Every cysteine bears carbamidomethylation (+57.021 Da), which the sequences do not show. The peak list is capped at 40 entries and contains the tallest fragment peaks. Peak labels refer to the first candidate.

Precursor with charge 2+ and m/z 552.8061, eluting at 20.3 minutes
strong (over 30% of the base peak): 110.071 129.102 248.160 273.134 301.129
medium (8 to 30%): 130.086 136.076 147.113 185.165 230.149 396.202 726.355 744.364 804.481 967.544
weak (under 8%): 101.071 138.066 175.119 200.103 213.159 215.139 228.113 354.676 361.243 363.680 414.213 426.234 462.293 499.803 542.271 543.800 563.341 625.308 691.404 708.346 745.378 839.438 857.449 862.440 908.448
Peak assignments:
101.071: imm Q
110.071: imm H
129.102: y1-H2O
130.086: y1-NH3
136.076: imm Y
147.113: y1
215.139: int TI
230.149: y2-H2O
248.160: y2
273.134: a2
301.129: b2
361.243: y3
363.680: b6-H2O²⁺
396.202: b3-H2O
414.213: b3
462.293: y4
542.271: b4
543.800: p-H2O²⁺
563.341: y5
625.308: b5-H2O
691.404: y6
726.355: b6-H2O
744.364: b6
804.481: y7
839.438: b7-H2O
857.449: b7
967.544: y8
Rank 1: HYLQTTITK
Estimated probability: 99%
Error: +0.1 ppm
Share of listed intensity explained: 86%
Bonds covered: 8 of 8
From protein: Polyamine-modulated factor 1-binding protein 1 (PMFBP1, Q8TBY8)
Position in protein: 720-728
Precursor neutral mass: 1103.598 Da

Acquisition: The sample is from Homo sapiens. Sample details: material: ejaculated spermatozoa. Digestion enzyme: trypsin. Peptide fragmentation: HCD.